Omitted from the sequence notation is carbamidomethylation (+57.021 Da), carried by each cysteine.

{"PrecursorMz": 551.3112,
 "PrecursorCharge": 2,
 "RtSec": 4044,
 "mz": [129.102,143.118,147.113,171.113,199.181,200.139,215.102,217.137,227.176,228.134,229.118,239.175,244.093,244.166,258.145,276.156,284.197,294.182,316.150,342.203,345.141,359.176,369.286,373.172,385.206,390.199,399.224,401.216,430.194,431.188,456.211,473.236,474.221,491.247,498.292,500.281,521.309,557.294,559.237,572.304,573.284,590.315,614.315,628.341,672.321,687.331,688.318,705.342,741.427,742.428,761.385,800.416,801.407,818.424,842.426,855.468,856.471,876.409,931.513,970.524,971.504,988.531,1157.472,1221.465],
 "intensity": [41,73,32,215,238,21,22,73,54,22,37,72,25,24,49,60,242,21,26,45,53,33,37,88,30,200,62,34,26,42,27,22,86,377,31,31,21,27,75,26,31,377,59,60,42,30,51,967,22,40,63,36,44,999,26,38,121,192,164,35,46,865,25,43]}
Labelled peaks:
147.113,y(1) +K
276.156,y(2) +E
390.199,y(3) +N
491.247,y(4) +T
590.315,y(5) +V
705.342,y(6) +D
818.424,y(7) +I
931.513,y(8) +I
988.531,y(9) +G
171.113,b(2) +IG
284.197,b(3) +I
129.102,y(1)-18
258.145,y(2)-18
373.172,y(3)-17
473.236,y(4)-18
474.221,y(4)-17
572.304,y(5)-18
573.284,y(5)-17
687.331,y(6)-18
688.318,y(6)-17
800.416,y(7)-18
801.407,y(7)-17
970.524,y(9)-18
971.504,y(9)-17
143.118,a(2)
199.181,int. II-28
215.102,int. DV
227.176,int. II
229.118,int. ID
244.093,int. NE
316.150,int. DVT
342.203,int. IID
345.141,int. TNE
399.224,int. GIID
430.194,int. DVTN
Leading candidate: IGIIDVTNEK
Confidence in the match: confident, 99%
Other possibilities: none close
PTMs: none | Calculated monoisotopic mass: 1100.6077 Da | Precursor mass error: +0.1 ppm | Matched intensity: 81% | Bond coverage: 9 of 9 | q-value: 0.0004 | Measured neutral mass: 1100.608 Da | Stretches of unproven order: none

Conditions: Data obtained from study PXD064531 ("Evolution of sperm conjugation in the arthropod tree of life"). Experimental condition: organism: Cuerna striata; material: spermatostyles (pooled from several males); extract: SDS-PAGE gel slice, in-gel tryptic digest; fraction: gel slice 2. Digestion protease: trypsin. MS used: Orbitrap Fusion Lumos.